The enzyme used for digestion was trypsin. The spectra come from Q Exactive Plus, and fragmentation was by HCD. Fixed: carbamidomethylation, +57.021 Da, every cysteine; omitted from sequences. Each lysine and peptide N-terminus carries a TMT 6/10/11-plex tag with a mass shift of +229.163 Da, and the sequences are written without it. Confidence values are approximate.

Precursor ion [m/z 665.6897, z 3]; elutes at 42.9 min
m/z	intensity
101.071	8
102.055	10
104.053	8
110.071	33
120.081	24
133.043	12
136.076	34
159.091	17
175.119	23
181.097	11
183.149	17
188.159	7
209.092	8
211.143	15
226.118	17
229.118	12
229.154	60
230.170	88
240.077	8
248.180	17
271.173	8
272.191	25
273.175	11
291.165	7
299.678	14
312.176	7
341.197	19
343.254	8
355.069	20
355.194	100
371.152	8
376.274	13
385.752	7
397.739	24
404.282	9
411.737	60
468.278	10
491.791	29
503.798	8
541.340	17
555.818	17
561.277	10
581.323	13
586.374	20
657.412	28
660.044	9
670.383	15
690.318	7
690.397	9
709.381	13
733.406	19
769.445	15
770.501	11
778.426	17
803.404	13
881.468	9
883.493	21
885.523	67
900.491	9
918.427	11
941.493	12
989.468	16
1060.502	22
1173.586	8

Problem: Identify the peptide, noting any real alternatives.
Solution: VHDQLLAADLEWAER
Chance of being right: 0.99

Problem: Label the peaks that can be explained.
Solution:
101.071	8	immonium Q
102.055	10	immonium E
104.053	8	none
110.071	33	immonium H
120.081	24	none
133.043	12	none
136.076	34	none
159.091	17	immonium W
175.119	23	y1+
181.097	11	none
183.149	17	none
188.159	7	none
209.092	8	none
211.143	15	none
226.118	17	none
229.118	12	none
229.154	60	none
230.170	88	cleaved tag
240.077	8	none
248.180	17	none
271.173	8	none
272.191	25	none
273.175	11	none
291.165	7	b3++
299.678	14	none
312.176	7	none
341.197	19	none
343.254	8	none
355.069	20	none
355.194	100	b4++
371.152	8	none
376.274	13	none
385.752	7	none
397.739	24	none
404.282	9	none
411.737	60	b5++
468.278	10	b6++
491.791	29	none
503.798	8	b7++
541.340	17	none
555.818	17	none
561.277	10	y4+
581.323	13	b3+
586.374	20	none
657.412	28	none
660.044	9	none
670.383	15	none
690.318	7	y5+
690.397	9	none
709.381	13	b4+
733.406	19	none
769.445	15	none
770.501	11	none
778.426	17	none
803.404	13	y6+
881.468	9	none
883.493	21	none
885.523	67	none
900.491	9	none
918.427	11	y7+
941.493	12	none
989.468	16	y8+
1060.502	22	y9+
1173.586	8	y10+

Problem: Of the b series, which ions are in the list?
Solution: b3, b4, b5, b6 and b7.

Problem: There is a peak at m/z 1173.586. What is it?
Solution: The ion y10+ gives the peak at m/z 1173.586; it corresponds to the last 10 residues (LAADLEWAER), charge 1+.

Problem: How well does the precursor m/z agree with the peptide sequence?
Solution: Against the calculated m/z of 665.6881, the error is +2.4 ppm.